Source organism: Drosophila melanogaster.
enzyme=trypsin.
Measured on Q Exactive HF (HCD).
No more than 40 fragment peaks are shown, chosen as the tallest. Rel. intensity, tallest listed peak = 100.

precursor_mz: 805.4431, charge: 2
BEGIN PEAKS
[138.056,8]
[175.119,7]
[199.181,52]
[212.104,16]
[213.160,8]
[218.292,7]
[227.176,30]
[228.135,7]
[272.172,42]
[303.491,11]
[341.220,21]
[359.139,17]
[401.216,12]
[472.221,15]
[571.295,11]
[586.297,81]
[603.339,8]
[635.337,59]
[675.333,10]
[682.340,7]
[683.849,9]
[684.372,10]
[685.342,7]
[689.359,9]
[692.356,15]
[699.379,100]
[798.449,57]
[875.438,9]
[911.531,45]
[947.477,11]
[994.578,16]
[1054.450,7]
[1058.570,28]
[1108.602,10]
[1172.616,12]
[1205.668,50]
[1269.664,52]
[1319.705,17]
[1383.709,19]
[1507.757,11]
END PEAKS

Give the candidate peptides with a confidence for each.
LINPNM[+15.9949]LVLGQEPR
Posterior probability: 0.99

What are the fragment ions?
175.119 [y1], 199.181 [a2], 212.104 [int NP], 213.160 [int LV], 227.176 [b2], 228.135 [int IN], 272.172 [y2], 341.220 [b3], 359.139 [int PNM[+15.9949]], 401.216 [y3], 472.221 [int PNM[+15.9949]L], 571.295 [int PNM[+15.9949]LV], 586.297 [y5], 603.339 [y11-CH4SO++], 635.337 [y11++], 683.849 [y12-NH3++], 684.372 [int PNM[+15.9949]LVL], 692.356 [y12++], 699.379 [y6], 798.449 [y7], 911.531 [y8], 1058.570 [y9], 1172.616 [y10], 1205.668 [y11-CH4SO], 1269.664 [y11], 1319.705 [y12-CH4SO], 1383.709 [y12]